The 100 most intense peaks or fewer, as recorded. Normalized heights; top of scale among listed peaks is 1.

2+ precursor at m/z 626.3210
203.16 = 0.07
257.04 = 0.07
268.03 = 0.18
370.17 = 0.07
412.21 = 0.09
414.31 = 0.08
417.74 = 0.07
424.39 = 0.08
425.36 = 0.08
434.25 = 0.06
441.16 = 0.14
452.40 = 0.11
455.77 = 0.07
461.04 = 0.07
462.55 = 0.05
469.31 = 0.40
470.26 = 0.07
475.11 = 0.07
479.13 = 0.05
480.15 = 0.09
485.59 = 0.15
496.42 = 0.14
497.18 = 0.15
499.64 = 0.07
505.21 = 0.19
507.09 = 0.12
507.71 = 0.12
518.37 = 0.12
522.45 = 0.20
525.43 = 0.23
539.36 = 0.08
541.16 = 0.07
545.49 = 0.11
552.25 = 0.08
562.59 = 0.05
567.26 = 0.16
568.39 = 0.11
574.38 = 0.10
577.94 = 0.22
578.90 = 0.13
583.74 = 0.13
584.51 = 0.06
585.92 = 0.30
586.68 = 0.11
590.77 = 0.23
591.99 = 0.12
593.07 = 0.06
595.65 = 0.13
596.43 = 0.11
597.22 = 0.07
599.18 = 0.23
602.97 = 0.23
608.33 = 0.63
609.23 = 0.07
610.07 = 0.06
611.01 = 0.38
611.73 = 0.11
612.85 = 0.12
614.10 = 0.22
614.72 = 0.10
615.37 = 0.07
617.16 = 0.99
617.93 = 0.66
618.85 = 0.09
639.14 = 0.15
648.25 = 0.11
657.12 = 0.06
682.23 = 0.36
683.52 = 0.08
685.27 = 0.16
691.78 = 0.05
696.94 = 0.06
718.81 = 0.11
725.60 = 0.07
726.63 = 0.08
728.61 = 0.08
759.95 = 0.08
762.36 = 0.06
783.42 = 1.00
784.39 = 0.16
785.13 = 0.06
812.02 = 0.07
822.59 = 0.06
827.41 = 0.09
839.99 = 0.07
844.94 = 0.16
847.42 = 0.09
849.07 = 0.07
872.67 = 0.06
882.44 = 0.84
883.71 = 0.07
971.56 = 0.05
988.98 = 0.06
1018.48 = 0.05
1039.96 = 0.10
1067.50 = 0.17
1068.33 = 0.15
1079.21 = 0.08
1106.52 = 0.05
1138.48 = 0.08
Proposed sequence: LAGQVTDAAYSR
Chance of being right: 0.99
Modifications: none
Chemical formula: C53H86N16O19
Mass error: +1.5 ppm
Backbone bonds with an ion: 7 of 11
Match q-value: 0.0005
Protein: Protein EXORDIUM-like 2 (KP509_26G001700, A0A8T2RJH2)
Protein positions: 123-134
Organism: Ceratopteris richardii
Stretches of unproven order: G3-Q4, Y10-R12
Annotation: 567.26 y5 | 682.23 y6 | 783.42 y7 | 882.44 y8 | 1067.50 y10 | 1138.48 y11 | 370.17 b4 | 469.31 b5 | 685.27 b7 | 827.41 b9 | 479.13 y4-NH3 | 552.25 b6-H2O | 617.16 p-H2O++ | 470.26 b5 13C | 784.39 y7 13C

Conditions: Sample organism: Ceratopteris richardii. Native protein complexes of fern (Ceratopteris richardii) frond extract were separated by size exclusion chromatography to profile co-fractionating proteins. Runs are consecutive fractions of a single separation, with no treatment comparison. Sample conditions: run type: fraction series; material: frond extract; extract: native extract, size exclusion chromatography. Digestion protease: trypsin. Analysis was carried out on Orbitrap Fusion. Expect fragment mass errors of up to 0.5 m/z.